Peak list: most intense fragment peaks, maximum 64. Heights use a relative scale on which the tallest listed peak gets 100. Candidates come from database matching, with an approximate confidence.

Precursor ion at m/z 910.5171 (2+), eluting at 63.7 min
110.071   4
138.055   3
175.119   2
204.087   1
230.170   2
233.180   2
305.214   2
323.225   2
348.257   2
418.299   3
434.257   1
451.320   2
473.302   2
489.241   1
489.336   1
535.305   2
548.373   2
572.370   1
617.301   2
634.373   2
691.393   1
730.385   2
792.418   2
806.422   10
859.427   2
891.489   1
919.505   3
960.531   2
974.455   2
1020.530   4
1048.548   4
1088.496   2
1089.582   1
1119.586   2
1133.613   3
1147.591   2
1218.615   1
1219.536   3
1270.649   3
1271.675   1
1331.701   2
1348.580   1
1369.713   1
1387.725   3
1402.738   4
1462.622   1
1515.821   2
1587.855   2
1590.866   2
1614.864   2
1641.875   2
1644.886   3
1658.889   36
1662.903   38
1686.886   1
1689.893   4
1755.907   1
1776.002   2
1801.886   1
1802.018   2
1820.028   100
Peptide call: [+304.2071]-LALEETGTEVK[+304.2071] and a sodium ion in place of a proton (+21.982 Da), position not fixed by the fragments (prob. 0.40)
Peak identities:
tag ion	305.214
b1	418.299
y1	451.320
b2	489.336
y6	960.531
y7	1089.582
y8	1218.615
b9	1270.649
y9	1331.701
b10	1369.713
y10	1402.738
parent	1820.028

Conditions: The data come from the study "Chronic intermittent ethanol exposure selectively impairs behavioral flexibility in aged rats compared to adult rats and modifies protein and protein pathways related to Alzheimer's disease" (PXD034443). Sample: Rattus norvegicus. Digested with trypsin. Recorded on Q Exactive HF.